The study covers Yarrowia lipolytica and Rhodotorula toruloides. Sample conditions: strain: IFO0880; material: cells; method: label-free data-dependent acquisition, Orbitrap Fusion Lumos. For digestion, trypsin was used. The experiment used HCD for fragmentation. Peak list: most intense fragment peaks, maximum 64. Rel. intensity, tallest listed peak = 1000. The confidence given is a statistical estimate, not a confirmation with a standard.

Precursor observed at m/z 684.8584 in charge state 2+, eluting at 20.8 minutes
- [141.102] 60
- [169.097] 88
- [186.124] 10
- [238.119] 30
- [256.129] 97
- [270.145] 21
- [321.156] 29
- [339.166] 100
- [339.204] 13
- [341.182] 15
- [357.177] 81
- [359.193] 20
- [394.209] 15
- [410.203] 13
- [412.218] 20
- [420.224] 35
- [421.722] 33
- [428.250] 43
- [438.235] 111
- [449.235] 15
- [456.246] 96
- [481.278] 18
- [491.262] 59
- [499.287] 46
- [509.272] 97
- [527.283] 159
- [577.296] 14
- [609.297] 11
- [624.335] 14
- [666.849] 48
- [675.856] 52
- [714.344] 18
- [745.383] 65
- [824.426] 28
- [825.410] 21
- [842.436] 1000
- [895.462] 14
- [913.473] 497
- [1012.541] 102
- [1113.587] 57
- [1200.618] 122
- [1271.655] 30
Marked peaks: y8+ at 842.436 | y9+ at 913.473 | b6+ at 527.283 | y12+ at 1200.618 | b5-H2O+ at 438.235 | y10+ at 1012.541 | b4-H2O+ at 339.166 | b6-H2O+ at 509.272 | b3+ at 256.129 | b5+ at 456.246 | b2+ at 169.097 | b4+ at 357.177 | y7+ at 745.383 | a2+ at 141.102 | y11+ at 1113.587 | p-H2O++ at 675.856 | a6+ at 499.287 | a5+ at 428.250 | y8++ at 421.722 | y13+ at 1271.655 | b3-H2O+ at 238.119 | y8-H2O+ at 824.426 | y8-NH3+ at 825.410 | int(ASTV) at 359.193 | int(PPAQ) at 394.209 | y4+ at 449.235 | y9-H2O+ at 895.462 | y5+ at 577.296 | b7+ at 624.335 | int(PPAQNT) at 609.297
Best candidate: PASTVAPPAQNTSK
P(correct): 99%
Modified residues: none